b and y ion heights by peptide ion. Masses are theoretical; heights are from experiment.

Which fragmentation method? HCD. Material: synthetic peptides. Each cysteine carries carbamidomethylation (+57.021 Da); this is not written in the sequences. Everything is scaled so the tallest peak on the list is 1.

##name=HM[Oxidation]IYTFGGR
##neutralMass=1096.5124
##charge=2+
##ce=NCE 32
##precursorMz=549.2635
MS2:
175.12=0.06 <y1+>,
232.14=0.01 <y2+>,
285.10=0.39 <b2+>,
289.16=0.05 <y3+>,
398.19=0.06 <b3+>,
436.23=0.09 <y4+>,
480.73=0.02 <y8++>,
537.28=0.21 <y5+>,
561.25=0.02 <b4+>,
662.30=0.01 <b5+>,
700.34=0.54 <y6+>,
813.43=1.00 <y7+>,
960.46=0.22 <y8+>
//

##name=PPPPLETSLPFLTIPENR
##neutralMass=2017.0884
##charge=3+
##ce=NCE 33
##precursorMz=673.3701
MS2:
175.12=0.10 <y1+>,
258.13=0.08 <y4++>,
289.16=0.14 <y2+>,
418.20=0.01 <y3+>,
502.30=0.06 <b5+>,
515.26=1.00 <y4+>,
543.80=0.05 <y9++>,
628.34=0.19 <y5+>,
631.34=0.08 <b6+>,
729.39=0.50 <y6+>,
732.39=0.04 <b7+>,
819.42=0.14 <b8+>,
842.47=0.22 <y7+>,
932.51=0.56 <b9+>,
989.54=0.12 <y8+>,
1086.59=0.17 <y9+>,
1176.63=0.17 <b11+>,
1289.71=0.01 <b12+>
//

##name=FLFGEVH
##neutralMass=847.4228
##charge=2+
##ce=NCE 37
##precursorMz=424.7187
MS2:
156.08=1.00 <y1+>,
255.15=0.26 <y2+>,
261.16=0.08 <b2+>,
384.19=0.03 <y3+>,
441.21=0.16 <y4+>,
588.28=0.17 <y5+>,
701.36=0.02 <y6+>
//

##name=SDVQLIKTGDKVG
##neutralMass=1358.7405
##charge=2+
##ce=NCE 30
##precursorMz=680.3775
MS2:
175.11=0.28 <y2+>,
203.07=0.45 <b2+>,
302.13=0.69 <b3+>,
303.20=0.26 <y3+>,
430.19=0.80 <b4+>,
443.26=0.05 <b8++>,
465.78=0.05 <y9++>,
475.25=0.14 <y5+>,
529.81=0.33 <y10++>,
543.28=0.96 <b5+>,
576.30=0.42 <y6+>,
579.35=0.51 <y11++>,
593.33=0.15 <b11++>,
636.86=0.06 <y12++>,
642.86=1.00 <b12++>,
656.36=0.27 <b6+>,
704.39=0.95 <y7+>,
817.48=0.90 <y8+>,
885.50=0.16 <b8+>,
930.56=0.76 <y9+>,
1057.55=0.28 <b10+>,
1058.62=0.37 <y10+>,
1157.69=0.07 <y11+>,
1185.65=0.23 <b11+>
//

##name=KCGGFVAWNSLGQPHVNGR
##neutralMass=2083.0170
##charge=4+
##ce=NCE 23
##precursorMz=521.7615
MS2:
325.16=0.05 <b6++>,
340.19=0.16 <y6++>,
346.18=0.03 <y3+>,
360.68=0.08 <b7++>,
393.54=0.05 <y11+++>,
404.21=0.01 <y7++>,
432.73=0.38 <y8++>,
445.25=0.01 <y4+>,
453.72=0.09 <b8++>,
455.57=0.20 <y12+++>,
479.24=0.02 <y13+++>,
489.27=0.32 <y9++>,
510.74=0.05 <b9++>,
532.78=0.77 <y10++>,
550.24=0.27 <b5+>,
554.26=0.06 <b10++>,
589.80=0.96 <y11++>,
618.30=0.02 <b17+++>,
649.31=0.51 <b6+>,
679.36=0.33 <y6+>,
682.84=0.36 <y12++>,
718.36=0.16 <y13++>,
720.35=1.00 <b7+>,
864.44=0.08 <y8+>,
906.43=0.10 <b8+>
//

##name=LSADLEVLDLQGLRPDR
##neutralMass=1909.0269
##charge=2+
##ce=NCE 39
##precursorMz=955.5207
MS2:
175.12=0.77 <y1+>,
201.12=0.39 <b2+>,
272.16=0.03 <b3+>,
387.20=0.64 <y3+>,
477.78=1.00 <y8++>,
500.27=0.08 <b5+>,
535.29=0.04 <y9++>,
591.83=0.07 <y10++>,
629.31=0.04 <b6+>,
641.37=0.22 <y11++>,
705.89=0.04 <y12++>,
762.43=0.43 <b14++>,
819.94=0.04 <y14++>,
855.46=0.04 <y15++>,
898.98=0.04 <y16++>,
954.55=0.09 <y8+>,
1735.92=0.08 <b16+>
//

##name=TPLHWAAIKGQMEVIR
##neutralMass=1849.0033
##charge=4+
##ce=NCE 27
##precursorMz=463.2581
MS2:
175.12=0.08 <y1+>,
199.11=0.04 <b2+>,
288.20=0.08 <y2+>,
387.27=0.17 <y3+>,
401.89=0.12 <b11+++>,
449.25=0.06 <b4+>,
480.77=0.17 <y8++>,
513.61=0.40 <y13+++>,
516.31=0.15 <y4+>,
537.31=0.08 <y9++>,
551.31=0.33 <y14+++>,
572.83=0.31 <y10++>,
583.66=1.00 <y15+++>,
602.34=0.13 <b11++>,
608.35=0.31 <y11++>,
647.35=0.10 <y5+>,
701.39=0.38 <y12++>,
769.92=0.10 <y13++>,
832.43=0.21 <y7+>,
960.53=0.06 <y8+>
//

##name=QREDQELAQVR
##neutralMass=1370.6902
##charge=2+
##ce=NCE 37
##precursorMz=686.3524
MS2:
175.12=0.92 <y1+>,
274.19=0.15 <y2+>,
285.17=0.16 <b2+>,
393.67=0.11 <b6++>,
402.25=0.16 <y3+>,
414.21=0.10 <b3+>,
450.21=0.10 <b7++>,
473.28=0.41 <y4+>,
485.73=0.09 <b8++>,
529.24=0.91 <b4+>,
586.37=0.62 <y5+>,
622.32=0.11 <y10++>,
657.30=0.11 <b5+>,
715.41=0.34 <y6+>,
786.34=0.54 <b6+>,
843.47=1.00 <y7+>,
899.42=0.27 <b7+>,
958.50=0.36 <y8+>,
970.46=0.41 <b8+>,
1087.54=0.57 <y9+>,
1098.52=0.39 <b9+>,
1197.59=0.10 <b10+>
//

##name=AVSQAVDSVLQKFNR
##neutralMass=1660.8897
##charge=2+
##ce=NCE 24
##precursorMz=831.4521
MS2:
436.23=0.25 <y3+>,
457.24=0.50 <b5+>,
692.38=0.25 <y5+>,
746.40=1.00 <y13++>,
805.47=0.25 <y6+>,
991.57=0.50 <y8+>,
1106.60=0.75 <y9+>,
1205.66=0.50 <y10+>
//

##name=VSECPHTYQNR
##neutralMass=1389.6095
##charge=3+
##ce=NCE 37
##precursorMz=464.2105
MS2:
175.12=0.18 <y1+>,
187.11=0.09 <b2+>,
289.16=0.09 <y2+>,
409.70=0.52 <y6++>,
417.22=0.16 <y3+>,
458.23=0.33 <y7++>,
538.24=0.12 <y8++>,
580.28=0.42 <y4+>,
602.76=0.03 <y9++>,
646.28=0.14 <y10++>,
681.33=1.00 <y5+>,
818.39=0.40 <y6+>,
915.44=0.99 <y7+>,
1075.47=0.10 <y8+>
//

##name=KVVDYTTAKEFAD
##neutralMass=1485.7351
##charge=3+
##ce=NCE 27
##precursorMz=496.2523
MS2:
134.04=1.00 <y1+>,
205.08=0.20 <y2+>,
228.17=0.04 <b2+>,
327.24=0.10 <b3+>,
353.69=0.04 <b6++>,
391.19=0.11 <y7++>,
439.73=0.09 <b8++>,
442.27=0.36 <b4+>,
568.30=0.21 <b10++>,
605.33=0.67 <b5+>,
609.29=0.28 <y5+>,
641.84=0.33 <b11++>,
677.36=0.11 <b12++>,
680.33=0.40 <y6+>,
706.38=0.18 <b6+>,
781.37=0.53 <y7+>,
807.42=0.08 <b7+>,
878.46=0.16 <b8+>
//

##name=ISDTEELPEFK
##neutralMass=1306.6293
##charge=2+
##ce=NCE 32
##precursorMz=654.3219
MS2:
147.11=0.05 <y1+>,
201.12=0.22 <b2+>,
294.18=0.28 <y2+>,
316.15=0.06 <b3+>,
417.20=0.03 <b4+>,
423.22=0.03 <y3+>,
520.28=1.00 <y4+>,
546.24=0.01 <b5+>,
633.36=0.19 <y5+>,
675.28=0.06 <b6+>,
762.40=0.18 <y6+>,
891.45=0.15 <y7+>,
992.49=0.16 <y8+>,
1107.52=0.24 <y9+>,
1194.55=0.35 <y10+>
//